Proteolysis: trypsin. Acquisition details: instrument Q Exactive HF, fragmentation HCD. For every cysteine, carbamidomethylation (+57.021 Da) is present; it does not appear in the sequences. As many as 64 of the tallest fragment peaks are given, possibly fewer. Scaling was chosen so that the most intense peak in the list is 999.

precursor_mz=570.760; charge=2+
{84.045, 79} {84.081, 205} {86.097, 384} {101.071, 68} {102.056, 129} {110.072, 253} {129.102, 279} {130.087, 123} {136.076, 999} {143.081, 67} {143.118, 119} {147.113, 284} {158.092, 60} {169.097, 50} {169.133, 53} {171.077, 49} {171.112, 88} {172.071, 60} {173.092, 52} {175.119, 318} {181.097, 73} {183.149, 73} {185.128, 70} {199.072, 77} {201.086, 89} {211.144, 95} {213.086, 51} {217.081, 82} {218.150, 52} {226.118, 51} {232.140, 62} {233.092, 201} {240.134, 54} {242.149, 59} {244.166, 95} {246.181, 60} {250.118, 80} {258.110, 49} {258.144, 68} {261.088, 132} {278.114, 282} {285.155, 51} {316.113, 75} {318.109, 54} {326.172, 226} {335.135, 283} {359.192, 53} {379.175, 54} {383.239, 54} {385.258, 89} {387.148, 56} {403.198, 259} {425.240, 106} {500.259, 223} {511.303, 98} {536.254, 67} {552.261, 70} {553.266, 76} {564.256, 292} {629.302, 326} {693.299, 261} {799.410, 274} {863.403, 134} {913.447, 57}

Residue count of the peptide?
Length: 10 residues.

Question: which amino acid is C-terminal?
R = arginine.

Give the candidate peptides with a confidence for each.
YNGLEGQM(+15.99)GR - secure, 99%

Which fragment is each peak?
immonium E-18: 84.045
immonium L/I: 86.097
immonium Q: 101.071
immonium E: 102.056
immonium Y: 136.076
y1-17: 158.092
y1: 175.119
y2: 232.140
a2: 250.118
b2-17: 261.088
b2: 278.114
internal NGL: 285.155
b3-17: 318.109
b3: 335.135
y3: 379.175
y5-64: 500.259
y5: 564.256
y6-64: 629.302
y6: 693.299
y8-64: 799.410
y8: 863.403
y9-64: 913.447